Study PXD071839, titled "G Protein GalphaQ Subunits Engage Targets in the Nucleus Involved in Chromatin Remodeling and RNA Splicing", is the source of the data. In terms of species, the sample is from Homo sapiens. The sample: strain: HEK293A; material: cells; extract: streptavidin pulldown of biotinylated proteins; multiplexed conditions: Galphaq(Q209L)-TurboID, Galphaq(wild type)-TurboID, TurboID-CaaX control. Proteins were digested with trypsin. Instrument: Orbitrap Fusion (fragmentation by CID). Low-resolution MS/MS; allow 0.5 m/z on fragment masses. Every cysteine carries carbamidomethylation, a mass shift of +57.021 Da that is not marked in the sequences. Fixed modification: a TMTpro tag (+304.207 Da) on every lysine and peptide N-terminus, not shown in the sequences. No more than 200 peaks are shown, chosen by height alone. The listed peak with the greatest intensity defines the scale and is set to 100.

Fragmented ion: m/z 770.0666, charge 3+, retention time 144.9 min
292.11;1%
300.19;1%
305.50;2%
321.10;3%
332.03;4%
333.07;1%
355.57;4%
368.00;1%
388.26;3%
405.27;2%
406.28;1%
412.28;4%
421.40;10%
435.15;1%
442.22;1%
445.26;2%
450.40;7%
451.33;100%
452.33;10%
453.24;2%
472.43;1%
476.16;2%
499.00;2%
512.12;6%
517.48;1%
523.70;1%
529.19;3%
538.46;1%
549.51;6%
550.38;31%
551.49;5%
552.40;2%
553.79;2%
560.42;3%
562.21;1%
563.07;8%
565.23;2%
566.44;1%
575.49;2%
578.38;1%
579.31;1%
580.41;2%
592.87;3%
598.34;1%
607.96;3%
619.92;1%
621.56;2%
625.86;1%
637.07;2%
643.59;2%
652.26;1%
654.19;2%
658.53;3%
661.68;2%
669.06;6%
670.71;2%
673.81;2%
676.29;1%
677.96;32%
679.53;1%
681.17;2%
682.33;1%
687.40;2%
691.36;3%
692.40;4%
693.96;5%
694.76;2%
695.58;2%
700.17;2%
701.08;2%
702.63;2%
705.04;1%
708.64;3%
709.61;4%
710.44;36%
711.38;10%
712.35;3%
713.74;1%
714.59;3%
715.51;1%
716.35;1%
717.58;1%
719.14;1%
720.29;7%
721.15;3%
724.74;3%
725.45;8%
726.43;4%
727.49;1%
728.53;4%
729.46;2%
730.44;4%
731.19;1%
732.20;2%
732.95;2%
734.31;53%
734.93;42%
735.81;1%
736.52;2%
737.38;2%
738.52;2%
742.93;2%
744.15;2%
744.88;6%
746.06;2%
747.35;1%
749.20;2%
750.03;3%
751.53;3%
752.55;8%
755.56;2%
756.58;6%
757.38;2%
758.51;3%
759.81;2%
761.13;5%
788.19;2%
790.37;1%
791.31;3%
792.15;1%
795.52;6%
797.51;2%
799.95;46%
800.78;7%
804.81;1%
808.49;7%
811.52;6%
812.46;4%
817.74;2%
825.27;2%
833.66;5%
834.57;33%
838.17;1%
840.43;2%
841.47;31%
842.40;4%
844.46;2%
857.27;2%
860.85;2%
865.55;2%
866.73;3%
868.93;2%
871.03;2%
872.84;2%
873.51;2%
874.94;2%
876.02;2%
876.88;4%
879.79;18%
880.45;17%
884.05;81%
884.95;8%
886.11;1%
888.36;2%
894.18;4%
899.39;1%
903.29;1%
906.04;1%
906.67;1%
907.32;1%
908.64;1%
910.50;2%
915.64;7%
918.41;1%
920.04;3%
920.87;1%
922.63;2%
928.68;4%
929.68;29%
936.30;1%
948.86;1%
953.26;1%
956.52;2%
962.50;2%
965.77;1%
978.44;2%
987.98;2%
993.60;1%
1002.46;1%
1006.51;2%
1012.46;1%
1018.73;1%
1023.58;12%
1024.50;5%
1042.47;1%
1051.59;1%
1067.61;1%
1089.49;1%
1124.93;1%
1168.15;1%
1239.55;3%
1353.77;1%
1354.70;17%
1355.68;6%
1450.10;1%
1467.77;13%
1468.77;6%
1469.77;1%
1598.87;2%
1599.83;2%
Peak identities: y1+ +K = 451.33, y2+ +V = 550.38, y3+ +C = 710.44, y4+ +M = 841.47, y4++ = 421.40, y7++ +DDI = 592.87, b4+ = 795.52, b6+ +DL = 1023.58, b7++ +T = 563.07, b8+ +D = 1239.55, b9+ +D = 1354.70, b9++ = 677.96, b10+ +I = 1467.77, b10++ = 734.31, b11++ +M = 799.95, b12++ +C = 879.79, b13++ +V = 929.68, y3-H2O+ = 692.40, y2+ isotope = 551.49, y3+ isotope = 711.38, y4+ isotope = 842.40, b6+ isotope = 1024.50, b9+ isotope = 1355.68, b10+ isotope = 1468.77
Match: FLDDDLTDDIMCVK
Conf.: 0.99
Runners-up: none
Share of listed intensity explained: 45% | Measured neutral mass: 2307.178 Da